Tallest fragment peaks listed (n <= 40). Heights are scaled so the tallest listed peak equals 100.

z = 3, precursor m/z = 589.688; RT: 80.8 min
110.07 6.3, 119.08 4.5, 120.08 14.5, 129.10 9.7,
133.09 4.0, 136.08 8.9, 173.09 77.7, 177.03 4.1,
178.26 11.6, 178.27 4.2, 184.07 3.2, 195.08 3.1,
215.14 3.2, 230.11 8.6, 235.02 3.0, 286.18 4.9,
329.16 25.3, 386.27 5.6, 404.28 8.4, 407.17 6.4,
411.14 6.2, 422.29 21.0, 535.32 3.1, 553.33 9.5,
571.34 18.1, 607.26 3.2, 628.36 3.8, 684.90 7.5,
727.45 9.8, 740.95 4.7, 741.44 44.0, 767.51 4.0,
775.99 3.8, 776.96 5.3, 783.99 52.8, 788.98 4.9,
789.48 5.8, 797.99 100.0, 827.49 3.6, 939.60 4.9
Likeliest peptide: ITSREIQTAVRLLLPG 99%
Mods: none; Molecular formula: C78H139N23O23; Calculated mass: 1766.0414 Da; Bond coverage: 7 of 15; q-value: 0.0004; Measured neutral mass: 1766.042 Da; Residues whose order the peaks leave open: I1-T2, S3-Q7, T8-A9, V10-R11, P15-G16
Fragment assignments: 173.09 -> y2, 286.18 -> y3, 767.51 -> y7, 939.60 -> y9, 776.96 -> y14²⁺, 215.14 -> b2, 628.36 -> b11²⁺, 684.90 -> b12²⁺, 741.44 -> b13²⁺, 797.99 -> b14²⁺, 788.98 -> b14-H2O²⁺, 230.11 -> int QT, 789.48 -> b14-H2O²⁺+i

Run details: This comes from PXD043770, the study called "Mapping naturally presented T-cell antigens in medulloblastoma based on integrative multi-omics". Sample species: Homo sapiens. Data were acquired on peptides that had not been treated with a protease. Instrument and fragmentation method: Orbitrap Fusion Lumos, HCD.